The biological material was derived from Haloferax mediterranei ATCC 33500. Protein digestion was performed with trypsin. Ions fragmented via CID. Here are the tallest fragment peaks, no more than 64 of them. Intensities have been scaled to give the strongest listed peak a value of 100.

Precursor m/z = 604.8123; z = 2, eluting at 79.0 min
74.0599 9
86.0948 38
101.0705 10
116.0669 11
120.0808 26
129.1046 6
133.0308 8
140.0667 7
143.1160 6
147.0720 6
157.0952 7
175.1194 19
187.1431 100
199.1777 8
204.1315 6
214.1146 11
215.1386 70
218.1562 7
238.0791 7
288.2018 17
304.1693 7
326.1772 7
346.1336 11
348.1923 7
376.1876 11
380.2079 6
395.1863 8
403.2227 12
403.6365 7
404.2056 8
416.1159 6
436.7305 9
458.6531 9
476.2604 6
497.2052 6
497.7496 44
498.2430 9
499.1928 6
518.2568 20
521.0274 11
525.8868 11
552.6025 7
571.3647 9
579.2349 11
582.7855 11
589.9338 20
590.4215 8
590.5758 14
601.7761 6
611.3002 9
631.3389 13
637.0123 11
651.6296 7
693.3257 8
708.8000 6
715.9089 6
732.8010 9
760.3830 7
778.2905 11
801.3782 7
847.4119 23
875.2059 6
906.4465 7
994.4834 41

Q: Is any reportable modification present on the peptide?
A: Modifications to report: none.

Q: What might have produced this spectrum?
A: TLFSEIDDLR [0.99]

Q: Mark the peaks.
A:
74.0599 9 a1
86.0948 38 immonium L/I
101.0705 10 unassigned
116.0669 11 unassigned
120.0808 26 immonium F
129.1046 6 unassigned
133.0308 8 unassigned
140.0667 7 unassigned
143.1160 6 unassigned
147.0720 6 unassigned
157.0952 7 unassigned
175.1194 19 y1
187.1431 100 a2
199.1777 8 unassigned
204.1315 6 unassigned
214.1146 11 unassigned
215.1386 70 b2
218.1562 7 unassigned
238.0791 7 unassigned
288.2018 17 y2
304.1693 7 unassigned
326.1772 7 unassigned
346.1336 11 unassigned
348.1923 7 int. LFS
376.1876 11 unassigned
380.2079 6 unassigned
395.1863 8 unassigned
403.2227 12 y3
403.6365 7 unassigned
404.2056 8 unassigned
416.1159 6 unassigned
436.7305 9 unassigned
458.6531 9 unassigned
476.2604 6 unassigned
497.2052 6 unassigned
497.7496 44 y8++
498.2430 9 unassigned
499.1928 6 unassigned
518.2568 20 y4
521.0274 11 unassigned
525.8868 11 unassigned
552.6025 7 unassigned
571.3647 9 unassigned
579.2349 11 unassigned
582.7855 11 unassigned
589.9338 20 unassigned
590.4215 8 unassigned
590.5758 14 unassigned
601.7761 6 unassigned
611.3002 9 unassigned
631.3389 13 y5
637.0123 11 unassigned
651.6296 7 unassigned
693.3257 8 unassigned
708.8000 6 unassigned
715.9089 6 unassigned
732.8010 9 unassigned
760.3830 7 y6
778.2905 11 unassigned
801.3782 7 unassigned
847.4119 23 y7
875.2059 6 unassigned
906.4465 7 unassigned
994.4834 41 y8